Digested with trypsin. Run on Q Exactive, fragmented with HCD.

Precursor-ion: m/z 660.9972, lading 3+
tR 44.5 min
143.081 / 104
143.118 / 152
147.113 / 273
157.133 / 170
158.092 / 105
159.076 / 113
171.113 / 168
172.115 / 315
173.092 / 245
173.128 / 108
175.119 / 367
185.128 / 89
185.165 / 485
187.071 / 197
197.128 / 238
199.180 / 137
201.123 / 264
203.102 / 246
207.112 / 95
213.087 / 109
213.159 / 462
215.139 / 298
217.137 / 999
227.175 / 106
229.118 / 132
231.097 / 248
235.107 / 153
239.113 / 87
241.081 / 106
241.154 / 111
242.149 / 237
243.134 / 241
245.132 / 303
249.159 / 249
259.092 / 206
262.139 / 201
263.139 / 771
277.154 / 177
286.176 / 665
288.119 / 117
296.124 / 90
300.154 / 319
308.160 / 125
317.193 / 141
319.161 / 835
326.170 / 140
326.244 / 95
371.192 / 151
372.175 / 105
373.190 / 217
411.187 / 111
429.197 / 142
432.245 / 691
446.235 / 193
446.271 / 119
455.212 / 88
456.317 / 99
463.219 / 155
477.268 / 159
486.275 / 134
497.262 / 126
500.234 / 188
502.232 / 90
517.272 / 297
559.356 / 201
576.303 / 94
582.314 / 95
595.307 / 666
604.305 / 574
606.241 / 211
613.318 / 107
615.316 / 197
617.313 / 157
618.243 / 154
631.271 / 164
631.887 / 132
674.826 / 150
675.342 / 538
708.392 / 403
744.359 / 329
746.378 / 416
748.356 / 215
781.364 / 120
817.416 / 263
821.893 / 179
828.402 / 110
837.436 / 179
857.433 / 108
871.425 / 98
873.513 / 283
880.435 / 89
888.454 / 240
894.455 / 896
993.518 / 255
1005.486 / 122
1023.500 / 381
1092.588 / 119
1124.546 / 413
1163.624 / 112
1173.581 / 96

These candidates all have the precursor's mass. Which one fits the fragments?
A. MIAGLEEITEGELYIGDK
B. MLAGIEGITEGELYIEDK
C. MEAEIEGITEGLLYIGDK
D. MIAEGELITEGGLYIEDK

Selected: A, MIAGLEEITEGELYIGDK. Count of matched b and y ions: 16 for A, 7 for B, 6 for C and 11 for D.

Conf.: 0.99
Fragment ions:
147.113: y1
217.137: a2
242.149: internal-IAG
245.132: b2
262.139: y2
288.119: internal-TEG
300.154: internal-GLE
319.161: y3
371.192: internal-AGLE
372.175: internal-LEE
373.190: b4
429.197: internal-GLEE
432.245: y4
463.219: internal-GELY
486.275: b5
595.307: y5
615.316: b6
708.392: y6
744.359: b7
748.356: y13^2
837.436: y7
894.455: y8
1005.486: y9-H2O
1023.500: y9
1124.546: y10